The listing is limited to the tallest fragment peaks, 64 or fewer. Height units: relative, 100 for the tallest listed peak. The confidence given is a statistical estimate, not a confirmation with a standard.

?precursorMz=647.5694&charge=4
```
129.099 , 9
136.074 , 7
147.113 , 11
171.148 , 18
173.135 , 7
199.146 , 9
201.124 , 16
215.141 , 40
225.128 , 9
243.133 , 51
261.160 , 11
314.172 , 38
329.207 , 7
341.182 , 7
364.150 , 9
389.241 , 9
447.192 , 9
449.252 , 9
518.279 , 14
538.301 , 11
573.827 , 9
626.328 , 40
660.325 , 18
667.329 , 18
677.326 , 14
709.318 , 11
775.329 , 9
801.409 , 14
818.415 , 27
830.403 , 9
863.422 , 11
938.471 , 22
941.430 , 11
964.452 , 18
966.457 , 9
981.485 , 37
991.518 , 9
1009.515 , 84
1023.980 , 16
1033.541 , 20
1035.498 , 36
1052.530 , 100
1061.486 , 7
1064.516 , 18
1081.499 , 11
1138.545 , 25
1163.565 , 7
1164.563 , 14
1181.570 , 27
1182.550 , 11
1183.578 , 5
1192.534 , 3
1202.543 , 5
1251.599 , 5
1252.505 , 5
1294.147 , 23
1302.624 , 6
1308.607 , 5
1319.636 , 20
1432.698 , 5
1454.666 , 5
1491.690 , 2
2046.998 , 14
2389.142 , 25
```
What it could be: {"VVDLNPDKNC[Carbamidomethyl]IHTDNGKEISYR": "fairly high, 90%"}
Mods: carbamidomethylation on C10
Monoisotopic mass: 2586.2496 Da
Mass error: -0.4 ppm
Explained intensity: 24%
Bond coverage: 7 of 21
Neutral mass: 2586.248 Da
Residues the ladder does not order: L4-N5, P6-C10, H12-K17, I19-R22
Ion assignments: {"538.301": "y4", "667.329": "y5", "1319.636": "y11", "660.325": "y11(2+)", "1432.698": "y12", "2046.998": "y17", "1023.980": "y17(2+)", "2389.142": "y20", "199.146": "b2", "314.172": "b3", "1064.516": "y9-NH3", "1164.563": "y10-H2O", "1302.624": "y11-NH3", "966.457": "y16-H2O(2+)", "1251.599": "b11-NH3", "171.148": "a2", "341.182": "int(PDK)", "136.074": "Imm-Y"}

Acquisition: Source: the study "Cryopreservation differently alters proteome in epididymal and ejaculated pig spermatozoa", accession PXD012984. Taxon: Sus scrofa domesticus. Protease used: trypsin. The instrument in this experiment was TripleTOF 5600.